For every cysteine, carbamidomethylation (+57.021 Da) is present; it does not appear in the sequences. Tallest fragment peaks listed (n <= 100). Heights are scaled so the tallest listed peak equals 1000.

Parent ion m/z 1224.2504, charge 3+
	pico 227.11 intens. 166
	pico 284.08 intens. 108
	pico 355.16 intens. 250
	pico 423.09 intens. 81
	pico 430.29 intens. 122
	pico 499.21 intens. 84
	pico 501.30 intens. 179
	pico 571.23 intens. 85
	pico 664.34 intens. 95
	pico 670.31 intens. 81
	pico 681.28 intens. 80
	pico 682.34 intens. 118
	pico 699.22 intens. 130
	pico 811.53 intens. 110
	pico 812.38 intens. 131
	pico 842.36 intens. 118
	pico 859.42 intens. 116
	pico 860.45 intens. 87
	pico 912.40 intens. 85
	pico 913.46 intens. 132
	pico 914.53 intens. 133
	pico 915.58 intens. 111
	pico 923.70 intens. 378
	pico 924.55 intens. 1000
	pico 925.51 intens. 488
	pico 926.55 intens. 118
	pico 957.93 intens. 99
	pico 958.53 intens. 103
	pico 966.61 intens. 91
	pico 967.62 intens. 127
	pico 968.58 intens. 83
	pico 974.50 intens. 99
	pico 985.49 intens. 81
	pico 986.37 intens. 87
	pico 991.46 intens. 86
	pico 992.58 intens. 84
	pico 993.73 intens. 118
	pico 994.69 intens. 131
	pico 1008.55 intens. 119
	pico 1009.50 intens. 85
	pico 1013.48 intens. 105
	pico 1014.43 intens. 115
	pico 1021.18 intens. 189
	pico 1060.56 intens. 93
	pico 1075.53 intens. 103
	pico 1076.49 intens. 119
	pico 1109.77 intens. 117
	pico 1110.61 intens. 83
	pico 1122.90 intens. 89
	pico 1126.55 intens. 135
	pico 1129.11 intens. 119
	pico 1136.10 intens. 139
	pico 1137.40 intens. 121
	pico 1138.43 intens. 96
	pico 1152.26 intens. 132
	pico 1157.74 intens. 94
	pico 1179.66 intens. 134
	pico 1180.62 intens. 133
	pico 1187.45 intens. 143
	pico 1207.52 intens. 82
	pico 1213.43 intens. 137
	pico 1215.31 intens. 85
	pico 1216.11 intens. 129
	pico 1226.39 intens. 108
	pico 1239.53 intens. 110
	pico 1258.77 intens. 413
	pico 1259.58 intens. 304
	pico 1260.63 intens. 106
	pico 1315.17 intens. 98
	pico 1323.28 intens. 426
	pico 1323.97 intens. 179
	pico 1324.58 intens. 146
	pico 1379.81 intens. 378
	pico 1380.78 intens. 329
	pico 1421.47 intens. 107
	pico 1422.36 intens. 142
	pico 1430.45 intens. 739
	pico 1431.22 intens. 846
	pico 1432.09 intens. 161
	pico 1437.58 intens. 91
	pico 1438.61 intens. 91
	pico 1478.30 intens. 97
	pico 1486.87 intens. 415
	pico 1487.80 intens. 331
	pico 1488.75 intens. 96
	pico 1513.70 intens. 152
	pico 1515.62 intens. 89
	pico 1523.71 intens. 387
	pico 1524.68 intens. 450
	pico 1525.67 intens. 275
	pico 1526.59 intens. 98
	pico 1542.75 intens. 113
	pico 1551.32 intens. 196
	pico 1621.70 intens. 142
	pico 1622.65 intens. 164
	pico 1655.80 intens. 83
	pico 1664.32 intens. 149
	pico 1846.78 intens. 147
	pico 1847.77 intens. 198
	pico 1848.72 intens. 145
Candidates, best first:
1) LSSGPEQITLEASSTEGHPGAPSPQHTDQTEAFQK[Label:13C(6)15N(2)] [confident, 99%]
PTMs: a heavy SILAC label on K35
Elemental formula: C149[13C]6H240N42[15N]2O59
Monoisotopic mass: 3669.7274 Da
Precursor mass error: +0.5 ppm
Matched intensity: 37%
Protein match: Pyridoxal-dependent decarboxylase domain-containing protein 1 (PDXDC1, Q6P996)
Position in protein: 735-769
Taxon: Homo sapiens
Order not shown by the fragments: L1-E6, A12-S13, T15-E16, G17-H18, P19-A21, P24-H26, Q29-E31, F33-K35
Marked peaks: 1430.45 y27++, 1524.68 y13, 1323.28 y25++, 1486.87 y28++, 1258.77 y24++, 923.70 y17++, 1379.81 y26++, 1525.67 y13 M+1, 1847.77 y17 M+1, 1021.18 y19++, 501.30 y4, 1622.65 y14 M+1, 1846.78 y17, 1621.70 y14, 1136.10 y21++, 1179.66 y22++, 913.46 b9, 812.38 b8, 699.22 b7, 430.29 y3, 1008.55 b10-H2O, 842.36 y7-NH3, 682.34 b7-NH3, 859.42 y7, 811.53 y14++, 1075.53 y9, 974.50 y8, 1437.58 y12, 1438.61 y12 M+1, 571.23 b6, 1009.50 b10-H2O M+1

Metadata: Origin (species): Homo sapiens. MS/MS acquired on Orbitrap Fusion. Expect fragment mass errors of up to 0.5 m/z.